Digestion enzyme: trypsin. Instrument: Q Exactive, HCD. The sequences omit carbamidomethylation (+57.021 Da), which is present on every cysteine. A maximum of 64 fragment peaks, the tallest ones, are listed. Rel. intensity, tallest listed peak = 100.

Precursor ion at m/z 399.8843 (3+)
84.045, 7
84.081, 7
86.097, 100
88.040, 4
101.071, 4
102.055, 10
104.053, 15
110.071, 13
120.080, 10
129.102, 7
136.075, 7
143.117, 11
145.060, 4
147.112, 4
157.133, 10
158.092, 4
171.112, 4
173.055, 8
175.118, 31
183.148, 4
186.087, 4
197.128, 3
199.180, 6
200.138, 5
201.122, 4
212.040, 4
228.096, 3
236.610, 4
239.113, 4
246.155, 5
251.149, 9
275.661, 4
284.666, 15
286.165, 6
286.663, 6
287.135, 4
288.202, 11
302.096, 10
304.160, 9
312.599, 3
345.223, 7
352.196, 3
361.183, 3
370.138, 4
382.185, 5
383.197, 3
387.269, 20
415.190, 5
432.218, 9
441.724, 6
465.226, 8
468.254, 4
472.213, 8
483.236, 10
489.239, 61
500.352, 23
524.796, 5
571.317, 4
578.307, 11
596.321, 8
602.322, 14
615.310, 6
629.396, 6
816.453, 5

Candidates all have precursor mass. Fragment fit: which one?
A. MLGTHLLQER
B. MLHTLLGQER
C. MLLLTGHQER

Answer: B
Ion matches (b and y): 3 for A, 9 for B and 3 for C.

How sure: confident, 99%
Fragment annotation: 84.045 [immonium E-H2O]; 86.097 [immonium L/I]; 101.071 [immonium Q]; 102.055 [immonium E]; 104.053 [immonium M]; 110.071 [immonium H]; 143.117 [int. LG-CO]; 158.092 [y1-NH3]; 171.112 [int. LG]; 175.118 [y1]; 186.087 [int. GQ]; 236.610 [y4-NH3 2+]; 239.113 [int. HT]; 251.149 [int. LH]; 287.135 [y2-NH3]; 304.160 [y2]; 352.196 [int. LHT]; 382.185 [b3]; 415.190 [y3-NH3]; 432.218 [y3]; 465.226 [b4-H2O]; 468.254 [y8-H2O 2+]; 472.213 [y4-NH3]; 483.236 [b4]; 489.239 [y4]; 524.796 [y9-H2O 2+]; 578.307 [b5-H2O]; 596.321 [b5]; 602.322 [y5]; 816.453 [y7]